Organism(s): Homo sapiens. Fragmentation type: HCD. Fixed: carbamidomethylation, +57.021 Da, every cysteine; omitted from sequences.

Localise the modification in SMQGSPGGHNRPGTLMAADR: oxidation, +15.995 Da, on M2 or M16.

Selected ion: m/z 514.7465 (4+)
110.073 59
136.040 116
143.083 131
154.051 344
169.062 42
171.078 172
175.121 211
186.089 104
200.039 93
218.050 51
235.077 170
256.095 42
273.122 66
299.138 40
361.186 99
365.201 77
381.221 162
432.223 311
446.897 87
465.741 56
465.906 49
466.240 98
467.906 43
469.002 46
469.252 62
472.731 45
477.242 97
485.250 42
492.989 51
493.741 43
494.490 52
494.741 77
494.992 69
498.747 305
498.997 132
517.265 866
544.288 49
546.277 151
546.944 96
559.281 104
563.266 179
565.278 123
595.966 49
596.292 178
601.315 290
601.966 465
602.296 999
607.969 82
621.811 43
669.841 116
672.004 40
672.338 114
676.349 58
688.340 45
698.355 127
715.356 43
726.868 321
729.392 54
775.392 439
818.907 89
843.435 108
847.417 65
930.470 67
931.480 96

Site assignment: M2 (SM[+15.9949]QGSPGGHNRPGTLMAADR). Agreement with y15(3+) at 517.265, y14(2+) at 726.868 and y15(2+) at 775.392 is found for M2 but not for M16.

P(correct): 99%
What each peak is:
- 175.121: y1
- 361.186: y3
- 432.223: y4
- 563.266: y5
- 676.349: y6
- 931.480: y9
- 466.240: y9(2+)
- 544.288: y10(2+)
- 601.315: y11(2+)
- 669.841: y12(2+)
- 446.897: y12(3+)
- 698.355: y13(2+)
- 465.906: y13(3+)
- 726.868: y14(2+)
- 775.392: y15(2+)
- 517.265: y15(3+)
- 818.907: y16(2+)
- 546.277: y16(3+)
- 847.417: y17(2+)
- 565.278: y17(3+)
- 607.969: y18(3+)
- 492.989: y19(4+)
- 235.077: b2
- 273.122: y2-17
- 171.078: b2-64
- 299.138: b3-64
- 498.747: precursor-64(4+)
- 143.083: int AA
- 186.089: int QG
- 110.073: imm H
- 498.997: precursor-64(4+) 13C